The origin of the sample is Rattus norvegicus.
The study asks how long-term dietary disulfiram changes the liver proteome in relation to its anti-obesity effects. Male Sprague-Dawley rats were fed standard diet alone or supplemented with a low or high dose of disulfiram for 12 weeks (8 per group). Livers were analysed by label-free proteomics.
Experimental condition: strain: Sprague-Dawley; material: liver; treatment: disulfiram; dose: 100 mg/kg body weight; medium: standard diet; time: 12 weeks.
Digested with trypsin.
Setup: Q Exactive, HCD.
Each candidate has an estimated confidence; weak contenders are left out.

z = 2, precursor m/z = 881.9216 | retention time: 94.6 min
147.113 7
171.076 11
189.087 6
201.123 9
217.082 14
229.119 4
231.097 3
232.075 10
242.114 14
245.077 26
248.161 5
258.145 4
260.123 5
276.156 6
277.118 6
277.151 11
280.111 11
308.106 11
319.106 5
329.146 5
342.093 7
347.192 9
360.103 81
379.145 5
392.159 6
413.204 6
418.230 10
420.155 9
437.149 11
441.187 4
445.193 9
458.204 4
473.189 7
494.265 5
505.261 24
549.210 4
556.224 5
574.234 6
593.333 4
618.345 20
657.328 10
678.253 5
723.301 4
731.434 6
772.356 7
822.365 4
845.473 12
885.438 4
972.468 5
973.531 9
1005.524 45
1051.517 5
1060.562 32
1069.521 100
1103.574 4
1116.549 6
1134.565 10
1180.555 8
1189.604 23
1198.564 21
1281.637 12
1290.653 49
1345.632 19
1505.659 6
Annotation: 147.113 -> y(1); 201.123 -> LS internal; 217.082 -> a(2); 229.119 -> DI internal; 231.097 -> TE internal; 245.077 -> b(2); 258.145 -> y(2)-H2O; 276.156 -> y(2); 342.093 -> b(3)-H2O; 347.192 -> y(3); 360.103 -> b(3); 418.230 -> y(4); 445.193 -> a(4); 473.189 -> b(4); 505.261 -> y(5); 556.224 -> b(5)-H2O; 574.234 -> b(5); 618.345 -> y(6); 731.434 -> y(7); 845.473 -> y(8); 973.531 -> y(9); 1060.562 -> y(10); 1189.604 -> y(11); 1290.653 -> y(12)
Matches:
1. DEDITESQNILSAAEK (firm)
Molecular formula: C72H119N19O32; Monoisotopic mass: 1761.8269 Da; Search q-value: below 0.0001; From protein: Glutathione S-transferase kappa 1 (Gstk1, P24473); Organism: Rattus norvegicus; Residues whose order the peaks leave open: D1-E2
Probably co-isolated: TSAC[Carbamidomethyl]FEPSLDYM[Oxidation]VTK/2 at m/z 882.89, with 189.087 -> b(2); 248.161 -> y(2); 260.123 -> b(3); 420.155 -> b(4); 494.265 -> y(4); 657.328 -> y(5); 772.356 -> y(6); 885.438 -> y(7); 972.468 -> y(8); 1069.521 -> y(9); 1198.564 -> y(10); 1345.632 -> y(11); 1505.659 -> y(12)